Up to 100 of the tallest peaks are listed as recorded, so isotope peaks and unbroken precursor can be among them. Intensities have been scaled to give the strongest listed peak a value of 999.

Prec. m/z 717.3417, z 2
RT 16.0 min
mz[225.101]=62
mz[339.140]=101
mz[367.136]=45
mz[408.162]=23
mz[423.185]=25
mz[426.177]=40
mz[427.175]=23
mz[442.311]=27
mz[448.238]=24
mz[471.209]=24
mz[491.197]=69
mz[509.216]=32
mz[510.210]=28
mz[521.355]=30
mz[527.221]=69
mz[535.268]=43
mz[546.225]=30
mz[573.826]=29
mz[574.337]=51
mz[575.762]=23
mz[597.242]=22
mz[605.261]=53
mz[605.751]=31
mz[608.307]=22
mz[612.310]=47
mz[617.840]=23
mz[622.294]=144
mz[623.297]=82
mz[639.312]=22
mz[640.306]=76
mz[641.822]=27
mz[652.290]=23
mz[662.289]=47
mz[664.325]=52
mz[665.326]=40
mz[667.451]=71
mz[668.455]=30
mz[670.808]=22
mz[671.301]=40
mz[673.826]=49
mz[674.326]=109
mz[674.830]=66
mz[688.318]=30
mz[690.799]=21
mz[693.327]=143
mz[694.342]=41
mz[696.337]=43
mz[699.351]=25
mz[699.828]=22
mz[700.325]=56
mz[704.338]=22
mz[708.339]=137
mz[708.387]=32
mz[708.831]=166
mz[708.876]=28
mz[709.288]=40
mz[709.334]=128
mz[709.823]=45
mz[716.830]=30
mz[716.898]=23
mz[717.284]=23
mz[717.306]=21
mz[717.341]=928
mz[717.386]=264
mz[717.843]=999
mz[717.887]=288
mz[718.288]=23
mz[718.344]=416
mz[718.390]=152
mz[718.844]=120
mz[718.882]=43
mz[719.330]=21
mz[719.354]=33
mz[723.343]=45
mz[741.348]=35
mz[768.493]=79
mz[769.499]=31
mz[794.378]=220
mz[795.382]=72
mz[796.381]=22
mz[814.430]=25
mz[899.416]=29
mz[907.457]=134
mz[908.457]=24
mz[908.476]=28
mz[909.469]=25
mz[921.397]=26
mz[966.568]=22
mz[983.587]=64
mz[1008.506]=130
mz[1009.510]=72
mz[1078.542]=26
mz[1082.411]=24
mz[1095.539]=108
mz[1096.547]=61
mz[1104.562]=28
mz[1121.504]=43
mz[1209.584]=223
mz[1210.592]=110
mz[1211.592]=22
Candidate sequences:
1) SHNSTITASSWSR | secure, 99%
Explained intensity: 65%
Bonds covered: 10 of 12
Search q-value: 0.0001
Stretches of unproven order: W11-R13
Interpreted peaks:
y3 448.238
y4 535.268
y5 622.294
y6 693.327
y7 794.378
y8 907.457
y9 1008.506
y10 1095.539
y11 1209.584
y12++ 673.826
b2 225.101
b3 339.140
b4 426.177
b5 527.221
b6 640.306
b7 741.348
b9 899.416
y5-NH3 605.261
b4-H2O 408.162
b5-H2O 509.216
b7-H2O 723.343
a6 612.310
parent-H2O++ 708.339
parent-NH3++ 708.831
parent++ 717.341
y5 iso1 623.297
parent-NH3++ iso1 709.334
parent++ iso1 717.843
parent++ iso2 718.344
parent++ iso3 718.844
y7 iso1 795.382
y7 iso2 796.381
y8 iso1 908.457
y9 iso1 1009.510
y10 iso1 1096.547
y11 iso1 1210.592
y11 iso2 1211.592

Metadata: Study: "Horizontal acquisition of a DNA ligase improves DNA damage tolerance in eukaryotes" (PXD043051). Organism(s): Adineta vaga. The protease used was trypsin. Instrument for these spectra: timsTOF Pro.